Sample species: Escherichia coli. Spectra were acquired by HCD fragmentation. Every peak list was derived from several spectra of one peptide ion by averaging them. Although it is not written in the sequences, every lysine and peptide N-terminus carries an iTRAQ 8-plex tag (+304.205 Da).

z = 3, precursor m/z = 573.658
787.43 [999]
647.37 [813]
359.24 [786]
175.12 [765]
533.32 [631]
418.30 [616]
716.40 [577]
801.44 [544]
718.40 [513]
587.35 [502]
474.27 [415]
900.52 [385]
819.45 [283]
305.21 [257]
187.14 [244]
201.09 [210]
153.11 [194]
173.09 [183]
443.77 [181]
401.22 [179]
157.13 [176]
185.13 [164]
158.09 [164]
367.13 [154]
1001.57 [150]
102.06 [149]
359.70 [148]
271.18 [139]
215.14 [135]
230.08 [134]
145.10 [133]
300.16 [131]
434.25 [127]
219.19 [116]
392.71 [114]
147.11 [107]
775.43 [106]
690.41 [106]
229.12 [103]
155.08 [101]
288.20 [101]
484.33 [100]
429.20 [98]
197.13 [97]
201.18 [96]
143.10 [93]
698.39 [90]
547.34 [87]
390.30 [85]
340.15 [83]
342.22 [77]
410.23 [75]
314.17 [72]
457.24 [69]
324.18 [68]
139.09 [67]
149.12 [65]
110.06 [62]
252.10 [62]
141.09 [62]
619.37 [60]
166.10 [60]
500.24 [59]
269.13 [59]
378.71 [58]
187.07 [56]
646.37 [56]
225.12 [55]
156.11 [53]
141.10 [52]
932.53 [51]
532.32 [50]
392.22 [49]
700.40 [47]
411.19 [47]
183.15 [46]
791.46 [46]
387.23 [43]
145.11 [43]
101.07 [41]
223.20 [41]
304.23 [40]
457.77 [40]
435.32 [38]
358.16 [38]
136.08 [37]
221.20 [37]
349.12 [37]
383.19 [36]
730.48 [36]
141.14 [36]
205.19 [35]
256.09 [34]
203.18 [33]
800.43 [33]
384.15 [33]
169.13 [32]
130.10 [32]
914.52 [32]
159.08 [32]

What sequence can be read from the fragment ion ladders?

Precursor neutral mass is 1717.952 Da (m/z 573.658, charge state 3+).

The y ions, taken from the C-terminus, build up from water plus a proton (19.018):
y1 175.12: +156.10 = R
y2 288.20: +113.08 = L/I
y3 359.24: +71.04 = A
y4 474.27: +115.03 = D
y5 587.35: +113.08 = L/I
y6 716.40: +129.05 = E
y7 787.43: +71.03 = A
y8 900.52: +113.09 = L/I
y9 1001.57: +101.05 = T
Subtracting the last y ion from MH+: 717.39 = an unresolved gap

b series, N-terminal end first, starting from the mass of a proton (1.007):
b1 418.30: +417.29 = L/I with the terminal +304.21
b2 533.32: +115.02 = D
b3 647.37: +114.05 = N
b4 718.40: +71.03 = A
b5 819.45: +101.05 = T
b6 932.53: +113.08 = L/I

The peptide comes out as IDNATLAELDALR, calculated mass 1717.952 Da. Note that the steps do not separate L from I.

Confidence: firm, 99%
Assigned peaks: y7 at 787.43 | b3 at 647.37 | y3 at 359.24 | y1 at 175.12 | b2 at 533.32 | b1 at 418.30 | y6 at 716.40 | b5-18 at 801.44 | b4 at 718.40 | y5 at 587.35 | y4 at 474.27 | y8 at 900.52 | b5 at 819.45 | whole tag at 305.21 | internal-TL-28 at 187.14 | internal-AE at 201.09 | internal-AT at 173.09 | internal-LA-28 at 157.13 | internal-LA at 185.13 | y1-17 at 158.09 | y9 at 1001.57 | Imm-E at 102.06 | y2-17 at 271.18 | internal-TL at 215.14 | internal-DN at 230.08 | internal-AT-28 at 145.10 | internal-LDA at 300.16 | a4 at 690.41 | internal-LD at 229.12 | internal-AT-18 at 155.08 | y2 at 288.20 | internal-AELD at 429.20 | internal-TL-18 at 197.13 | y6-18 at 698.39 | a1 at 390.30 | internal-ELD-18 at 340.15 | y3-17 at 342.22 | internal-LAE at 314.17 | y4-17 at 457.24 | a3 at 619.37 | internal-DA at 187.07 | b6 at 932.53 | b4-18 at 700.40 | a5 at 791.46 | internal-ELD at 358.16 | b6-18 at 914.52 | internal-DA-28 at 159.08